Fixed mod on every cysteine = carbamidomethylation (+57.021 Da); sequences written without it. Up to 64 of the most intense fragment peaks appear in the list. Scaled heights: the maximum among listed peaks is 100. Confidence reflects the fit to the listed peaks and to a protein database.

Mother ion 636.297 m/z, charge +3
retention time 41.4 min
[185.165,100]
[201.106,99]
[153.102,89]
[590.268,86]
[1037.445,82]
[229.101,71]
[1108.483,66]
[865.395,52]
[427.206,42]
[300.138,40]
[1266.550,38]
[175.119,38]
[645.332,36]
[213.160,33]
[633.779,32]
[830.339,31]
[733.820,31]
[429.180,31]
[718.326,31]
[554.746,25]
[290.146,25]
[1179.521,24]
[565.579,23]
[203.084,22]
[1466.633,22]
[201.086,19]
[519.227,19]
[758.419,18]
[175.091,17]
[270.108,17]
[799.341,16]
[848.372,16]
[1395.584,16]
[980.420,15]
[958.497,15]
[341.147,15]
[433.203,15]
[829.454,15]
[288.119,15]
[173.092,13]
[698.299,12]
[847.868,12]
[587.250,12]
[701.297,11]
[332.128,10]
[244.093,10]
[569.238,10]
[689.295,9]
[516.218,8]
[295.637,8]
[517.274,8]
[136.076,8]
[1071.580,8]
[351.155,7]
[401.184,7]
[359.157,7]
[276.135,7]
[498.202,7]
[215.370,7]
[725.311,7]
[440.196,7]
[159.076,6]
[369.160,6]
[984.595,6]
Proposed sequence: VLPMAESAAGDFQYHDR - high, 99%
Molecular formula: C83H123N23O27S
Explained intensity: 82%
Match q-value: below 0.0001
Taxon: Frankia alni
Precursor neutral mass: 1905.869 Da
Stretches of unproven order: V1-L2
Matched peaks: 175.119 (y1); 290.146 (y2); 427.206 (y3); 590.268 (y4); 295.637 (y4²⁺); 718.326 (y5); 865.395 (y6); 433.203 (y6²⁺); 980.420 (y7); 1037.445 (y8); 519.227 (y8²⁺); 1108.483 (y9); 554.746 (y9²⁺); 1179.521 (y10); 1266.550 (y11); 633.779 (y11²⁺); 1395.584 (y12); 698.299 (y12²⁺); 1466.633 (y13); 733.820 (y13²⁺); 799.341 (y14²⁺); 847.868 (y15²⁺); 565.579 (y15³⁺); 213.160 (b2); 701.297 (y5-NH3); 351.155 (y5-NH3²⁺); 848.372 (y6-NH3); 689.295 (y12-H2O²⁺); 725.311 (y13-NH3²⁺); 185.165 (a2); 159.076 (internal-SA); 173.092 (internal-AE-CO); 175.091 (internal-MA-CO); 201.086 (internal-AE); 201.106 (internal-PM-CO); 203.084 (internal-MA); 229.101 (internal-PM); 244.093 (internal-AGD); 270.108 (internal-AES-H2O); 276.135 (internal-FQ); 288.119 (internal-AES); 300.138 (internal-PMA); 332.128 (internal-MAE); 359.157 (internal-AESA); 429.180 (internal-PMAE); 587.250 (internal-PMAESA); 136.076 (Imm-Y)

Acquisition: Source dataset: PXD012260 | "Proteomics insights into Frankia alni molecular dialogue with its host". The sample material stems from Frankia alni ACN14a. The sample: strain: ACN14a. Proteolysis was carried out with trypsin. Instrument used: Q Exactive.